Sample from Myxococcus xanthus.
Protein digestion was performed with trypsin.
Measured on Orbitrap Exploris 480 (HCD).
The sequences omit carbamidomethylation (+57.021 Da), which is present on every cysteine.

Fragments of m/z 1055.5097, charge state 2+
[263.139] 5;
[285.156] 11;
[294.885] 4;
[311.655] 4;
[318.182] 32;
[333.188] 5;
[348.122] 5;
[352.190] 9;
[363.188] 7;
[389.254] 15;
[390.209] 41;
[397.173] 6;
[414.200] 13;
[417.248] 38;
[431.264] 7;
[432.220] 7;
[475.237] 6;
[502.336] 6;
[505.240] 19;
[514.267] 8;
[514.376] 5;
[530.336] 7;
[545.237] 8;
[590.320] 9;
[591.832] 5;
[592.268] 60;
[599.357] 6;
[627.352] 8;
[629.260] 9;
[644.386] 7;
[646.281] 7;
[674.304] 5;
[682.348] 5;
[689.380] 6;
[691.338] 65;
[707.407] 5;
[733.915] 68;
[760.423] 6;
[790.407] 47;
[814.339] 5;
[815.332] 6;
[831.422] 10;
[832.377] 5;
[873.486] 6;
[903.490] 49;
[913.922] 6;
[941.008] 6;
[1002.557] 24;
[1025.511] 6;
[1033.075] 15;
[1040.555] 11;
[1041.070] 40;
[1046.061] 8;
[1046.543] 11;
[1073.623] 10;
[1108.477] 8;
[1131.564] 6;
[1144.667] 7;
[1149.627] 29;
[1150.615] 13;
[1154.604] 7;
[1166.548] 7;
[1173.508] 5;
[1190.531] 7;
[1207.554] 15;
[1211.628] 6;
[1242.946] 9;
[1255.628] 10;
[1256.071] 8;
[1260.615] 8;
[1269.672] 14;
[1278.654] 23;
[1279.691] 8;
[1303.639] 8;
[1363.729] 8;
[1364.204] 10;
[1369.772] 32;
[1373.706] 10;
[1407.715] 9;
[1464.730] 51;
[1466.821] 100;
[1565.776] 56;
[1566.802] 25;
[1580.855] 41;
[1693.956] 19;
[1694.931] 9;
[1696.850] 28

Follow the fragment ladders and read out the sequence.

Precursor at m/z 1055.5097 and 2+, hence neutral mass 2109.005 Da.

y ions, from the C-terminus, starting at water plus a proton (19.018):
y? 333.188: +314.170 = possibly K + W
y? 390.209: +57.021 = G
y? 505.240: +115.031 = maybe D
y? 592.268: +87.028 = S
y? 691.338: +99.070 = V
y? 790.407: +99.069 = V
y? 903.490: +113.083 = L/I
y? 1002.557: +99.067 = V
y? 1149.627: +147.070 = F
y? 1278.654: +129.027 = E
y? 1407.715: +129.061 = E
y? 1464.730: +57.015 = G
y? 1565.776: +101.046 = T
Spacing between the final y ion and MH+: 544.24 = an unresolved gap

Take a proton (1.007) as the start and read the b series from the N-terminus:
b? 285.156: +284.149 = possibly Q + R
b? 414.200: +129.044 = E
b? 545.237: +131.037 = M
b? 646.281: +101.044 = T

So far the sequence reads [gap 284.149]EMTGEEFVLVVS[gap 115.031]G[gap 314.170], with masses in place of the unread parts. Leu and Ile weigh the same, so both are written L.

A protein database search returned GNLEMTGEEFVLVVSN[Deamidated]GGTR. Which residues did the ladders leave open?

284.149 = GNL (calculated 284.148)
115.031 = N[Deamidated] (calculated 115.027)
314.170 = GTR (calculated 314.170)
The whole peptide comes to 2109.005 Da, against 2109.005 measured.

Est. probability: 99%
Explained peaks: 285.156 -> b3; 333.188 -> y3; 390.209 -> y4; 397.173 -> b4-NH3; 414.200 -> b4; 505.240 -> y5; 545.237 -> b5; 592.268 -> y6; 629.260 -> b6-NH3; 646.281 -> b6; 674.304 -> y7-NH3; 691.338 -> y7; 790.407 -> y8; 814.339 -> b8-H2O; 815.332 -> b8-NH3; 903.490 -> y9; 1002.557 -> y10; 1108.477 -> b10; 1149.627 -> y11; 1278.654 -> y12; 1407.715 -> y13; 1464.730 -> y14; 1565.776 -> y15